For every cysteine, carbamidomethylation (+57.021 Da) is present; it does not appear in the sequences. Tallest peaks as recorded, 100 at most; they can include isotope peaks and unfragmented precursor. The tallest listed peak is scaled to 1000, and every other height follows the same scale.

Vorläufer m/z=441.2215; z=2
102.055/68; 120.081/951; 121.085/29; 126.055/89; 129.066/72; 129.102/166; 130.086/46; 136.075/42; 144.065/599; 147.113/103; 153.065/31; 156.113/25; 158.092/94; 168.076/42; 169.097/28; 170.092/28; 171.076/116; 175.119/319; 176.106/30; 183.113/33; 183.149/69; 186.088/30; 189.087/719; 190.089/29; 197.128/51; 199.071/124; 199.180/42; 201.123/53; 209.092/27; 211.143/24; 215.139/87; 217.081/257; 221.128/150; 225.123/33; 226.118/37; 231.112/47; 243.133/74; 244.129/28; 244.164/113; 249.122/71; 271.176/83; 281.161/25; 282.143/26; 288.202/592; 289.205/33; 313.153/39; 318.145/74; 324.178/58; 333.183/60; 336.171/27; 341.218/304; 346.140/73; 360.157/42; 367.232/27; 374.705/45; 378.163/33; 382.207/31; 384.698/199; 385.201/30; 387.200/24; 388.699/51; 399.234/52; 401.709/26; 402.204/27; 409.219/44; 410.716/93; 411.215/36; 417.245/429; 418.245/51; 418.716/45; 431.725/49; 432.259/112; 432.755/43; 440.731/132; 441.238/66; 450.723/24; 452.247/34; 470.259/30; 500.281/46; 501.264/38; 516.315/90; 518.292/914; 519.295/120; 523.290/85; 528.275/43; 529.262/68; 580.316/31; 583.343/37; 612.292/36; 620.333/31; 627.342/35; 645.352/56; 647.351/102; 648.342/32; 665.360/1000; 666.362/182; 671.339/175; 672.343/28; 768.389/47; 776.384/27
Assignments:
175.119: y1 +R
288.202: y2 +I
417.245: y3 +E
518.292: y4 +T
665.360: y5 +F
333.183: y5++
217.081: b2 +DT
158.092: y1-NH3
271.176: y2-NH3
399.234: y3-H2O
500.281: y4-H2O
501.264: y4-NH3
647.351: y5-H2O
324.178: y5-H2O++
374.705: y6-H2O++
199.071: b2-H2O
346.140: b3-H2O
189.087: a2
215.139: internal EI-CO
221.128: internal TF-CO
225.123: internal EI-H2O
231.112: internal TF-H2O
243.133: internal EI
249.122: internal TF
360.157: internal FTE-H2O
378.163: internal FTE
102.055: E immonium
120.081: F immonium
121.085: F immonium iso1
190.089: a2 iso1
289.205: y2 iso1
418.245: y3 iso1
519.295: y4 iso1
666.362: y5 iso1
Rank 1: DTFTEIR [firm, 99%]
PTMs: none
Formula: C38H60N10O14
Precursor mass error: -0.7 ppm
Intensity explained: 62%
Backbone bonds with an ion: 5 of 6
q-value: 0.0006
Protein match: Transmembrane protein (MARPO_0012s0034, A0A2R6XJ15)
Protein's organism: Marchantia polymorpha
Order not fixed by the main ion series: D1-T2

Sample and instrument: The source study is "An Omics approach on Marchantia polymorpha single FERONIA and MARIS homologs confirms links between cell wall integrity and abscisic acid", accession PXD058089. The origin of the sample is Marchantia polymorpha. Conditions of this sample: run type: fraction series; material: thallus with rhizoids; pooled conditions: Tak-1, Tak-2, Mpfer-1, Mpmri-1; extract: strong cation exchange fractionation; fraction: SCX fraction 5. Protease: trypsin. Instrument used: Q Exactive Plus. Fragmentation used: HCD.